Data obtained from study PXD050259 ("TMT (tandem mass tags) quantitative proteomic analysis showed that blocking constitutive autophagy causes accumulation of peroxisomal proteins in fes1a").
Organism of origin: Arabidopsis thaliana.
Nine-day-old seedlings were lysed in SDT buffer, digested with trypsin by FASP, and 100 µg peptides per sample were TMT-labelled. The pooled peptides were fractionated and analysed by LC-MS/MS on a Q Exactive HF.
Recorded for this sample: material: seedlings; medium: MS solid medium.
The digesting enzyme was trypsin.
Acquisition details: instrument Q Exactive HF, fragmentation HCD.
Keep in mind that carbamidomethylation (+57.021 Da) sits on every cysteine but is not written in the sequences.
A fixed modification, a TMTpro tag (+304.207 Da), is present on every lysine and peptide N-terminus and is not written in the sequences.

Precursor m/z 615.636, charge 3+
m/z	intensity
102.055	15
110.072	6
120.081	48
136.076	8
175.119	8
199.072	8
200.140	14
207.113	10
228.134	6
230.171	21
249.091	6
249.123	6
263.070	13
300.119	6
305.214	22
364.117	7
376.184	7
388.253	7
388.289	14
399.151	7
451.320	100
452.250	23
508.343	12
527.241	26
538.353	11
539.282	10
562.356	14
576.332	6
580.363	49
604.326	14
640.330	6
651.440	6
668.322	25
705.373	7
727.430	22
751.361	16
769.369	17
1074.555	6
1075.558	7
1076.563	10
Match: M(ox)SETM(ox)DSFEK [very high]
Modifications: oxidation on M1 and oxidation on M5
Chemical formula: C65[13C]14H127N13[15N]4O28S2
Backbone bonds with an ion: 7 of 9
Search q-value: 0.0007
Order taken from the database: M5-S7
Fragment annotation:
451.320,y(1)+
580.363,y(2)+
727.430,y(3)+
452.250,b(1)+
539.282,b(2)+
668.322,b(3)+
769.369,b(4)+
562.356,y(2)-H2O+
604.326,b(3)-CH4SO+
705.373,b(4)-CH4SO+
751.361,b(4)-H2O+
640.330,a(3)+
249.091,internal-TM(ox)
263.070,internal-M(ox)D
364.117,internal-TM(ox)D
102.055,imm. E
120.081,imm. F
305.214,whole tag